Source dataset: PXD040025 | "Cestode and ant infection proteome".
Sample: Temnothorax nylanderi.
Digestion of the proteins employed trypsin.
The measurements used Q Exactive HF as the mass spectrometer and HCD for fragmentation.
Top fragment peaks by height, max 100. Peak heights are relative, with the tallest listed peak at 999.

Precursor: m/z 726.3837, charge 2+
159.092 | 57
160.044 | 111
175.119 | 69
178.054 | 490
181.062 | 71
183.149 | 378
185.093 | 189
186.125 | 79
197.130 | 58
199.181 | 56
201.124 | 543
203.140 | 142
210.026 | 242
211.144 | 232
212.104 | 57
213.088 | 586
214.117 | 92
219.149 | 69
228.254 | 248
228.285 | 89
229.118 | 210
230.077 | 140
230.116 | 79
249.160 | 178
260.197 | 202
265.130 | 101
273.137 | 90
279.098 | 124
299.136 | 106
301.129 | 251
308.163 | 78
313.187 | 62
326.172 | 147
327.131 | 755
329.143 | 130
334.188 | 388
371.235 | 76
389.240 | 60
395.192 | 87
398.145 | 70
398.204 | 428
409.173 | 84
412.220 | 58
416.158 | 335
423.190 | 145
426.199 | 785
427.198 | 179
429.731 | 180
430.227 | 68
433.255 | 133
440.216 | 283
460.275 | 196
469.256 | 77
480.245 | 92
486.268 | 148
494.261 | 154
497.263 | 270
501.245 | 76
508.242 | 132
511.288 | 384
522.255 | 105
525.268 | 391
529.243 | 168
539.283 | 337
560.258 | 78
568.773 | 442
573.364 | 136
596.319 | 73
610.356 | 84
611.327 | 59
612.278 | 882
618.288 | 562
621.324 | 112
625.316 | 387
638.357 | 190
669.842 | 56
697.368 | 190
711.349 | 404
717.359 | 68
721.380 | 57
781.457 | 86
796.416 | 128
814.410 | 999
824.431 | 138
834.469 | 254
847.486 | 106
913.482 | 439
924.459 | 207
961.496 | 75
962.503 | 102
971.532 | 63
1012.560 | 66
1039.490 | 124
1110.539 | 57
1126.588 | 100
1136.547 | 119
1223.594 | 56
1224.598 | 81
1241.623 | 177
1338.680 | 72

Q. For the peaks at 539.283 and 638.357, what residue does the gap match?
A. The residue matching the gap of 99.074 is valine (V), residue mass 99.068.

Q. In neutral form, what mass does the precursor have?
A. (m/z − 1.00728) × 2 = 1450.753 Da.

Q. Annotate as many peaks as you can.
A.
ion	m/z
y2+	203.140
y5+	618.288
y6+	717.359
y7+	814.410
y8+	913.482
y9+	1012.560
y10+	1126.588
y11+	1241.623
y11++	621.324
y12+	1338.680
y12++	669.842
b2+	211.144
b3+	326.172
b4+	440.216
b5+	539.283
b6+	638.357
b8+	834.469
b9+	971.532
b9++	486.268
b11++	625.316
y11-H2O+	1223.594
y11-NH3+	1224.598
b3-H2O+	308.163
b4-NH3+	423.190
b5-NH3+	522.255
a2+	183.149
a4+	412.220
a5+	511.288
a6+	610.356
internal NVV	313.187
internal PDN	327.131
internal PVH	334.188
internal HYD	416.158
internal PDNV	426.199
internal VPVH	433.255
internal PDNVV	525.268
internal HYDI	529.243
internal PVHYD	612.278

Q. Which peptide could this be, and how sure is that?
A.
  LPDNVVPVHYDIA (prob. 0.99)

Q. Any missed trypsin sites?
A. Missed sites: 0.

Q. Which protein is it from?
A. Puromycin-sensitive aminopeptidase-like protein (LOC112454655, A0A6J1PQD4, Temnothorax curvispinosus), residues 42 to 54 (shared; other genes: 1).